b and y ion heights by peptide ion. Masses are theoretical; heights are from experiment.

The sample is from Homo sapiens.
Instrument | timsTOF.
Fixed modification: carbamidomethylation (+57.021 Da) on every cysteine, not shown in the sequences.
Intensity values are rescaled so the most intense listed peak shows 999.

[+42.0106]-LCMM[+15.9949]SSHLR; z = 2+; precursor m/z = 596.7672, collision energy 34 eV
#1 288.203/696 <y2>
#2 425.262/735 <y3>
#3 512.294/999 <y4>
#4 681.240/578 <b5>
#5 768.273/852 <b6>

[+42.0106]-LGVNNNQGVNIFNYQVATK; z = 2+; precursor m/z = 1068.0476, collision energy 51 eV
#1 248.160/552 <y2>
#2 319.198/641 <y3>
#3 418.266/763 <y4>
#4 540.278/999 <b5>
#5 823.431/617 <y7>
#6 839.401/325 <b8>
#7 1083.583/731 <y9>

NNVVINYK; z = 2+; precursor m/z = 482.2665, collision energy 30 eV
#1 229.093/259 <b2>
#2 310.176/583 <y2>
#3 328.162/238 <b3>
#4 424.219/691 <y3>
#5 427.230/432 <b4>
#6 537.303/848 <y4>
#7 636.372/999 <y5>
#8 735.440/454 <y6>
#9 817.420/513 <b7>

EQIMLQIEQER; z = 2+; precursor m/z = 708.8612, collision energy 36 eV
#1 258.108/899 <b2>
#2 304.162/955 <y2>
#3 371.193/588 <b3>
#4 502.233/999 <b4>
#5 561.263/300 <y4>
#6 615.317/599 <b5>
#7 674.347/733 <y5>
#8 802.405/444 <y6>
#9 915.489/133 <y7>
#10 985.502/111 <b8>
#11 1046.530/488 <y8>
#12 1159.614/111 <y9>

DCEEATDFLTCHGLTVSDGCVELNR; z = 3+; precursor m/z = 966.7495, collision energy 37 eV
#1 289.162/233 <y2>
#2 402.246/341 <y3>
#3 534.150/325 <b4>
#4 574.772/807 <y10^2>
#5 605.187/258 <b5>
#6 825.332/316 <b14^2>
#7 858.893/558 <y15^2>
#8 962.436/682 <y8>
#9 965.959/999 <y17^2>
#10 1049.468/833 <y9>
#11 1097.007/341 <y19^2>
#12 1148.536/475 <y10>
#13 1183.049/549 <y21^2>
#14 1249.001/391 <b22^2>
#15 1249.584/583 <y11>

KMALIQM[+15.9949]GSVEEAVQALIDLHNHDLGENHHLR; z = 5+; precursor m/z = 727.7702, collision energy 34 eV
#1 288.203/694 <y2>
#2 445.235/999 <b8^2>
#3 488.751/536 <b9^2>
#4 557.348/568 <b5>
#5 685.407/778 <b6>
#6 889.463/421 <b8>
#7 966.993/694 <y16^2>
#8 976.495/242 <b9>
#9 1075.564/95 <b10>
#10 1204.606/315 <b11>
#11 1330.662/589 <b24^2>

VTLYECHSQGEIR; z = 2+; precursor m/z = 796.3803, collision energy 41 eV
#1 288.203/999 <y2>
#2 314.207/621 <b3>
#3 474.267/710 <y4>
#4 477.271/222 <b4>
#5 602.326/799 <y5>
#6 689.358/433 <y6>
#7 766.344/533 <b6>
#8 826.417/910 <y7>
#9 903.403/888 <b7>
#10 986.447/755 <y8>
#11 990.435/566 <b8>
#12 1115.490/255 <y9>
#13 1118.494/433 <b9>
#14 1278.553/977 <y10>
#15 1304.558/111 <b11>
#16 1417.642/111 <b12>

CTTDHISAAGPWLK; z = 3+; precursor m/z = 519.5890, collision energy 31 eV
#1 260.197/419 <y2>
#2 308.113/839 <b5^2>
#3 336.197/740 <y6^2>
#4 363.133/271 <b3>
#5 364.655/537 <b6^2>
#6 408.171/999 <b7^2>
#7 415.232/247 <y8^2>
#8 443.690/592 <b8^2>
#9 446.276/222 <y3>
#10 478.160/512 <b4>
#11 479.208/426 <b9^2>
#12 540.303/796 <y10^2>
#13 543.329/426 <y4>
#14 556.245/604 <b11^2>
#15 600.350/339 <y5>
#16 615.219/524 <b5>
#17 648.341/524 <y12^2>
#18 671.388/345 <y6>
#19 728.303/555 <b6>
#20 742.425/314 <y7>
#21 815.335/333 <b7>
#22 829.457/487 <y8>
#23 886.372/234 <b8>
#24 942.541/55 <y9>
#25 1014.431/462 <b10>

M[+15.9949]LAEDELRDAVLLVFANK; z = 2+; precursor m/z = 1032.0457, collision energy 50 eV
#1 332.193/330 <y3>
#2 479.261/999 <y4>
#3 578.330/453 <y5>
#4 691.414/453 <y6>
#5 804.498/258 <y7>
#6 903.566/160 <y8>
#7 974.461/628 <b8>
#8 1160.525/293 <b10>
#9 1259.594/118 <b11>

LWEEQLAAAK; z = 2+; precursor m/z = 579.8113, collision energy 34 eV
#1 218.150/161 <y2>
#2 289.187/158 <y3>
#3 300.171/162 <b2>
#4 360.224/370 <y4>
#5 429.213/192 <b3>
#6 473.308/249 <y5>
#7 558.256/181 <b4>
#8 601.367/362 <y6>
#9 686.314/95 <b5>
#10 730.409/432 <y7>
#11 799.398/105 <b6>
#12 859.452/999 <y8>
#13 941.473/61 <b8>
#14 1012.510/43 <b9>
#15 1045.531/333 <y9>

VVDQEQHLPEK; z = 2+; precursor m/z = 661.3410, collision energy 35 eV
#1 373.208/999 <y3>
#2 486.292/959 <y4>
#3 836.390/554 <b7>
#4 880.452/554 <y7>
#5 949.474/770 <b8>
#6 1123.538/716 <y9>

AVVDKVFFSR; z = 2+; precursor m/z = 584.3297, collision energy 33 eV
#1 385.208/311 <b4>
#2 556.288/738 <y4>
#3 655.356/999 <y5>
#4 759.440/128 <b7>
#5 783.451/605 <y6>
#6 898.478/760 <y7>
#7 997.547/511 <y8>

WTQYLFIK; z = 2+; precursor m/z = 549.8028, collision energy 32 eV
#1 260.197/640 <y2>
#2 407.265/999 <y3>
#3 520.349/562 <y4>
#4 579.256/543 <b4>
#5 683.413/912 <y5>
#6 811.471/873 <y6>
#7 912.519/999 <y7>
#8 952.493/989 <b7>

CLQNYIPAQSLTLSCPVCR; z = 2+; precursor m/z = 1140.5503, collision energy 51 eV
#1 516.224/878 <b4>
#2 679.287/823 <b5>
#3 691.301/783 <y5>
#4 778.333/607 <y6>
#5 792.371/716 <b6>
#6 992.465/513 <y8>
#7 1488.730/999 <y13>